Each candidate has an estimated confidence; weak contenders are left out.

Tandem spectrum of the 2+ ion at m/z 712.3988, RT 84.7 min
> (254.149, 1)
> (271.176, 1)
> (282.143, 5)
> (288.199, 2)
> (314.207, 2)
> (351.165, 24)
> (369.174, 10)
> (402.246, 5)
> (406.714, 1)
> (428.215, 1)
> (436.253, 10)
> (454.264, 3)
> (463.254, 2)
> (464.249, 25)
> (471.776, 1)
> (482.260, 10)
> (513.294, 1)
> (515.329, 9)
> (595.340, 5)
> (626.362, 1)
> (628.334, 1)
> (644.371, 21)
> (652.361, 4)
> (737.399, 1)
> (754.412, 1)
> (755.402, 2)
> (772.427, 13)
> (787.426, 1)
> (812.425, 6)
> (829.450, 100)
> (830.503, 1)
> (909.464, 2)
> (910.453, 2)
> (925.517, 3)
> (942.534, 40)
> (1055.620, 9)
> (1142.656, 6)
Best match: (-17.03)-QAVSLLGQEINIR
Conf.: 99%
Molecular formula: C62H106N18O20
Monoisotopic mass: 1422.7831 Da
Error: -0.0 ppm
Intensity explained: 95%
Observed mass: 1422.783 Da
Order not fixed by the main ion series: Q1-V3, I12-R13
Fragment annotation:
> (254.149, 1) = a3
> (271.176, 1) = y2-NH3
> (282.143, 5) = b3
> (288.199, 2) = y2
> (314.207, 2) = internal-SLL
> (351.165, 24) = b4-H2O
> (369.174, 10) = b4
> (402.246, 5) = y3
> (406.714, 1) = y7-NH3 2+
> (428.215, 1) = internal-LGQE
> (436.253, 10) = ?
> (454.264, 3) = a5
> (463.254, 2) = y8-NH3 2+
> (464.249, 25) = b5-H2O
> (471.776, 1) = y8 2+
> (482.260, 10) = b5
> (513.294, 1) = ?
> (515.329, 9) = y4
> (595.340, 5) = b6
> (626.362, 1) = y5-H2O
> (628.334, 1) = ?
> (644.371, 21) = y5
> (652.361, 4) = b7
> (737.399, 1) = ?
> (754.412, 1) = y6-H2O
> (755.402, 2) = y6-NH3
> (772.427, 13) = y6
> (787.426, 1) = ?
> (812.425, 6) = y7-NH3
> (829.450, 100) = y7
> (830.503, 1) = ?
> (909.464, 2) = b9
> (910.453, 2) = ?
> (925.517, 3) = y8-NH3
> (942.534, 40) = y8
> (1055.620, 9) = y9
> (1142.656, 6) = y10

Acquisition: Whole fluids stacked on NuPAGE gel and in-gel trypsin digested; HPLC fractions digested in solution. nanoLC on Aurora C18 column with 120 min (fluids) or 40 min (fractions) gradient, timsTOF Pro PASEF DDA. Proteins were proteolysed with trypsin. Spectra from timsTOF Pro.